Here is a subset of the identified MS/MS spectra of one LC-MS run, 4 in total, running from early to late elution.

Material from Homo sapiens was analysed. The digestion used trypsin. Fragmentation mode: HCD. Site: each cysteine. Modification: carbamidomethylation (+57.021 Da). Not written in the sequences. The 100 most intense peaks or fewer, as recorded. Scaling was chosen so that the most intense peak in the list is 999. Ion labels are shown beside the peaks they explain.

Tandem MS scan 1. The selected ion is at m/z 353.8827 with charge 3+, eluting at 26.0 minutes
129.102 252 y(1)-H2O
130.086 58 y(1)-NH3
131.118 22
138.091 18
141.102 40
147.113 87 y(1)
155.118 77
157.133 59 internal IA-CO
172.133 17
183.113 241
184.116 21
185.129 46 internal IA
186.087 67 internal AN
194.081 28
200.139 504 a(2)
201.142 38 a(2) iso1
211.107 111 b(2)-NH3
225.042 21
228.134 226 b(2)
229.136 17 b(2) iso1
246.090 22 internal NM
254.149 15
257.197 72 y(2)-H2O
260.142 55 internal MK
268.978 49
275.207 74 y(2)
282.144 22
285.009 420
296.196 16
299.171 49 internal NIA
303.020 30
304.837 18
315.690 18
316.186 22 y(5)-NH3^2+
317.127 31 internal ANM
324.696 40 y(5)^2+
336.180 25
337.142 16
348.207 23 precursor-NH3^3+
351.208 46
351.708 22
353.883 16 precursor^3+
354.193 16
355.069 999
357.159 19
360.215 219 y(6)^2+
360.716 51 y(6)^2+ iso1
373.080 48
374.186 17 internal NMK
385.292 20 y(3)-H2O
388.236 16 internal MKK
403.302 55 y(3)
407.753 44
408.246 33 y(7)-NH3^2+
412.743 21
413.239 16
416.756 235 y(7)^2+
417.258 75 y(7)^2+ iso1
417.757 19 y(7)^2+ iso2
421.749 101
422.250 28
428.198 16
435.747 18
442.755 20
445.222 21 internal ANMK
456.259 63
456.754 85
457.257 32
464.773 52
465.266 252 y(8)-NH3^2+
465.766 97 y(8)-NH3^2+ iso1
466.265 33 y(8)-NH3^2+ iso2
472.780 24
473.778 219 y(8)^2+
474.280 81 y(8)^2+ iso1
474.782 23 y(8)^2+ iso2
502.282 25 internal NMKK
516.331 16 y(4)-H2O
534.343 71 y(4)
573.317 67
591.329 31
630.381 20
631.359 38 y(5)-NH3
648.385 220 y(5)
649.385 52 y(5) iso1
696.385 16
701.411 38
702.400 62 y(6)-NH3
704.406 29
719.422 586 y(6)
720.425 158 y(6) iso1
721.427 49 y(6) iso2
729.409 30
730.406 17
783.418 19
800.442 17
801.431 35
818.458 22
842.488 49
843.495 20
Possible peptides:
  LNIANMKKK [0.99]
Calculated mass: 1058.6270 Da

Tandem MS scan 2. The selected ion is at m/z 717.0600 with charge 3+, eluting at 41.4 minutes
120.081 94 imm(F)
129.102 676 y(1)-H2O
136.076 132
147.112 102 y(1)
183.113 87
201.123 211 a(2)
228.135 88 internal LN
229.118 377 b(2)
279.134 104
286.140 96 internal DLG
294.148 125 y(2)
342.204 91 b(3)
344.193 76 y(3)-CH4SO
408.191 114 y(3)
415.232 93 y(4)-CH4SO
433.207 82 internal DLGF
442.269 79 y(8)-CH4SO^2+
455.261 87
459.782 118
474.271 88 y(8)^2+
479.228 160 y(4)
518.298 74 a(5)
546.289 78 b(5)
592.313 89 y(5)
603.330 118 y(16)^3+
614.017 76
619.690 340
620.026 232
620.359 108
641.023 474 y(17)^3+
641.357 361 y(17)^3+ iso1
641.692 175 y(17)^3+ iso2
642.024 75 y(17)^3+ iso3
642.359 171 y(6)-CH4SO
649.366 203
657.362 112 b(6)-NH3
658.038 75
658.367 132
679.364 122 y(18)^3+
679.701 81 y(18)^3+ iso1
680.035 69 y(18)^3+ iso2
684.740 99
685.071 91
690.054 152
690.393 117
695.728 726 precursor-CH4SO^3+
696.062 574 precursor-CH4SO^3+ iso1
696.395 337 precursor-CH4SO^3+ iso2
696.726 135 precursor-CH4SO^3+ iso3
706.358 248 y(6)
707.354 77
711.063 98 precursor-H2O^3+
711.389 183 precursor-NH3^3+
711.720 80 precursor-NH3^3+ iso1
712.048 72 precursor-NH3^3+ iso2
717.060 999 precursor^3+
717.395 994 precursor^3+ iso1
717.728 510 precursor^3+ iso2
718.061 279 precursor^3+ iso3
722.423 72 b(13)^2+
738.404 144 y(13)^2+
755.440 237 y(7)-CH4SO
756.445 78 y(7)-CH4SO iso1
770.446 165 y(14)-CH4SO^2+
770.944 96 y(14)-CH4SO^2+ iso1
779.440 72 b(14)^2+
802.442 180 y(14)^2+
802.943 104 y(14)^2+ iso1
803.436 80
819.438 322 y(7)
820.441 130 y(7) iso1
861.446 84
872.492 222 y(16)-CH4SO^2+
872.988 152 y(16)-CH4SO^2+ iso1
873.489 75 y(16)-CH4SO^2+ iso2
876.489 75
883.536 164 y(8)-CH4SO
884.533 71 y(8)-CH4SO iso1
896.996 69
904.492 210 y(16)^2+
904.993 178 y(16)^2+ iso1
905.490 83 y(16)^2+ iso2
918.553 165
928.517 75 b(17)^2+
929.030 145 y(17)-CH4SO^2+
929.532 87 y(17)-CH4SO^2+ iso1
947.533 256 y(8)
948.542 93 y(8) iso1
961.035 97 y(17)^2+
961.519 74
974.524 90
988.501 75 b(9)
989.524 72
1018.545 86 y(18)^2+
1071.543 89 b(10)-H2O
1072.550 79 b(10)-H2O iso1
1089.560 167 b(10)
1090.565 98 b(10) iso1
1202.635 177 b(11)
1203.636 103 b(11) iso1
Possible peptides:
  LDLGFKEGQTIKLNIANM(+15.99)K [0.99]
Calculated mass: 2148.1613 Da

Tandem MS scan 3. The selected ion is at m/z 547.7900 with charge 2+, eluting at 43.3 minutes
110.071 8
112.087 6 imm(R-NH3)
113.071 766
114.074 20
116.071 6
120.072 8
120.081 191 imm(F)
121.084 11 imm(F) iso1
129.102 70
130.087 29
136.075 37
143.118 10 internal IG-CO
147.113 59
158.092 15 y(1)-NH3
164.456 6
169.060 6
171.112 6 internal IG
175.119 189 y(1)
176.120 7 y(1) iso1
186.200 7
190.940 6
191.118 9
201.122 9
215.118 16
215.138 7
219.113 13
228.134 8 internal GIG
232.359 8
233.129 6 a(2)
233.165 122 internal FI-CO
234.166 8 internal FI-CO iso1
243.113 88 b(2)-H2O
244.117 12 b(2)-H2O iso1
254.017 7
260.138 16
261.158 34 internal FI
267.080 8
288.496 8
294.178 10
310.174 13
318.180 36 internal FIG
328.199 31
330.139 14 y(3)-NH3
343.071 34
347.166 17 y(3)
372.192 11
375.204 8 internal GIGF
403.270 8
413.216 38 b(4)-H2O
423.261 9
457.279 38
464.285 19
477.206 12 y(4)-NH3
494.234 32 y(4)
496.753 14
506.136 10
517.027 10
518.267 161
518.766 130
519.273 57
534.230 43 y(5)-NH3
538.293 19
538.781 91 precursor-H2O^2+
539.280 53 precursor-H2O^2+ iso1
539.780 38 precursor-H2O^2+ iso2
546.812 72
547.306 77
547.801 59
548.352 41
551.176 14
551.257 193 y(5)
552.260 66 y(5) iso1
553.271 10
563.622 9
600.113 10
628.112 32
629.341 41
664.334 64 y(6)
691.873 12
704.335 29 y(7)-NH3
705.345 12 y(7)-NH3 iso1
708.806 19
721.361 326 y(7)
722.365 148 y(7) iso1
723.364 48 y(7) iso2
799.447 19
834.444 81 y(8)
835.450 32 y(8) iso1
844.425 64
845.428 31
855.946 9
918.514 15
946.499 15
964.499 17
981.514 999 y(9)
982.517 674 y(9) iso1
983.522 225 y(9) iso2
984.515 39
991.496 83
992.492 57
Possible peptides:
  (+42.01)-AFIGIGFGDR [0.90]
Calculated mass: 1093.5556 Da

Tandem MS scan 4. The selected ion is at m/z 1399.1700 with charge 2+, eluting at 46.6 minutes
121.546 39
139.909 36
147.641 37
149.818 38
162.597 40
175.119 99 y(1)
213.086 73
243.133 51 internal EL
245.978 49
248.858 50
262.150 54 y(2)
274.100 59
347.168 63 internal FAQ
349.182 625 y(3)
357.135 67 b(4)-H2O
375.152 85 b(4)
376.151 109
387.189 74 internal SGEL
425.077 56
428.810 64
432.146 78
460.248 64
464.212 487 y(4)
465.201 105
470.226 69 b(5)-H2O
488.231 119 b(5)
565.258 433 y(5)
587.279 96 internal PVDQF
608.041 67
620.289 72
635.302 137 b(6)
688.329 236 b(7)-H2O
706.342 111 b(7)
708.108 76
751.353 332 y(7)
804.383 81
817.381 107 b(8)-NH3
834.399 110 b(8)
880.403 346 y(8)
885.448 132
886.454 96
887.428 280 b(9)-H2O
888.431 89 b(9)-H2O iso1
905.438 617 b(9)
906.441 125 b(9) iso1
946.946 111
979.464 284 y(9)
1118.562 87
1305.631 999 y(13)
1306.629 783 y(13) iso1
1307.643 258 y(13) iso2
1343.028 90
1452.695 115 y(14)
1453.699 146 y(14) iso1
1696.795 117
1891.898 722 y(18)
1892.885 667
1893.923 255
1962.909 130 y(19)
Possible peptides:
  TSGELFAQAPVDQFPGTAVESVTDSSR with an M+1 precursor [0.90]
Calculated mass: 2795.3250 Da